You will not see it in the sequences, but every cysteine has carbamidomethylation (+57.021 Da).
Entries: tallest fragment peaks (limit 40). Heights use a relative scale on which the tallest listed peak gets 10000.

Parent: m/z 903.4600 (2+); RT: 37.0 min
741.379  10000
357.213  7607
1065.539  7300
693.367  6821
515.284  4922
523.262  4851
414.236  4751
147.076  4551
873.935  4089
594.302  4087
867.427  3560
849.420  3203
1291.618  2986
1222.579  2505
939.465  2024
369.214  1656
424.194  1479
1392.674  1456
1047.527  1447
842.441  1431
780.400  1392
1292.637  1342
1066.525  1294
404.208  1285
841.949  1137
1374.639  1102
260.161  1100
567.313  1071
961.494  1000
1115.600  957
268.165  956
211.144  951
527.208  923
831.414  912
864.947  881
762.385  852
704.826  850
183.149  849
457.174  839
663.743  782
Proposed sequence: ASAGHVAVSSPTPETGPLQ (prob. 0.90)
Mods: none | Formula: C77H124N22O28 | Error: +5.5 ppm | Intensity explained: 76% | Bond coverage: 12 of 18 | Organism: Homo sapiens | Observed mass: 1804.905 Da | Order not shown by the fragments: A1-H5, P11-T12, P13-E14
Peak assignments:
  147.076 y1
  260.161 y2
  357.213 y3
  414.236 y4
  515.284 y5
  741.379 y7
  424.194 b5
  523.262 b6
  594.302 b7
  693.367 b8
  780.400 b9
  867.427 b10
  1065.539 b12
  1291.618 b14
  1392.674 b15
  762.385 b9-H2O
  849.420 b10-H2O
  1047.527 b12-H2O
  183.149 internal PL-CO
  211.144 internal PL
  268.165 internal GPL
  369.214 internal TGPL

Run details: The sample derives from Homo sapiens. Dissociation method: HCD.